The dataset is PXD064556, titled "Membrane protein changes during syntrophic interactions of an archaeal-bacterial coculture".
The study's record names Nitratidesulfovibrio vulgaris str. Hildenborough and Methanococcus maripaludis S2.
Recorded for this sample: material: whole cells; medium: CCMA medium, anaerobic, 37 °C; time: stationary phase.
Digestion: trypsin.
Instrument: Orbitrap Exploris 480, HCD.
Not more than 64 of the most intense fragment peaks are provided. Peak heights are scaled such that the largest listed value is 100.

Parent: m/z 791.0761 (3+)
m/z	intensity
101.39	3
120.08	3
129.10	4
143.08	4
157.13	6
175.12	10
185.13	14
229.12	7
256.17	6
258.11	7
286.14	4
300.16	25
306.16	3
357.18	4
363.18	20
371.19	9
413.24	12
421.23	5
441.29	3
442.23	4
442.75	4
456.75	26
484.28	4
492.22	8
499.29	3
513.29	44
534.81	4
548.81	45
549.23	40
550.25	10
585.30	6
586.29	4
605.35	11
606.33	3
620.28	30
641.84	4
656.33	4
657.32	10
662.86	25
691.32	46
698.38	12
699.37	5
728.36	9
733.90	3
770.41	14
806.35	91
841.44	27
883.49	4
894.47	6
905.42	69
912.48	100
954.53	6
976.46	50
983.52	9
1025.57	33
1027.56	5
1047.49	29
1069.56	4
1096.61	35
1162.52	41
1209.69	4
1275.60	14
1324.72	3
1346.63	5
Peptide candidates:
  AALGKGDDLALALDAAVDAAGEGMR: 0.99
Formula: C99H167N29O36S; Theoretical neutral mass: 2370.1849 Da; Error: +9.1 ppm; Matched intensity: 85%; Cleavages seen: 19 of 24; Protein: DAK2 domain protein (DVU_0980, Q72DE9); Residues: 143-167; Taxon: Nitratidesulfovibrio vulgaris; Neutral mass: 2370.206 Da; Residues whose order the peaks leave open: G4-K5, G6-D8, A20-G21
Explained peaks: 143.08 [b2], 157.13 [int AL-CO], 175.12 [y1], 185.13 [int AL], 229.12 [int DL], 256.17 [b3], 258.11 [int DAA], 286.14 [int AVD], 300.16 [int DLA], 306.16 [y2], 357.18 [int DAAV], 363.18 [y3], 371.19 [int ALDA], 413.24 [int DLAL], 421.23 [b9 2+], 441.29 [b5], 456.75 [b10 2+], 492.22 [y4], 513.29 [b11 2+], 548.81 [b12 2+], 605.35 [b13 2+], 620.28 [y6], 662.86 [b14 2+], 691.32 [y7], 698.38 [b15 2+], 728.36 [b8], 733.90 [b16 2+], 806.35 [y8], 841.44 [b9], 894.47 [b10-H2O], 905.42 [y9], 912.48 [b10], 976.46 [y10], 1025.57 [b11], 1047.49 [y11], 1096.61 [b12], 1162.52 [y12], 1209.69 [b13], 1275.60 [y13], 1324.72 [b14], 1346.63 [y14]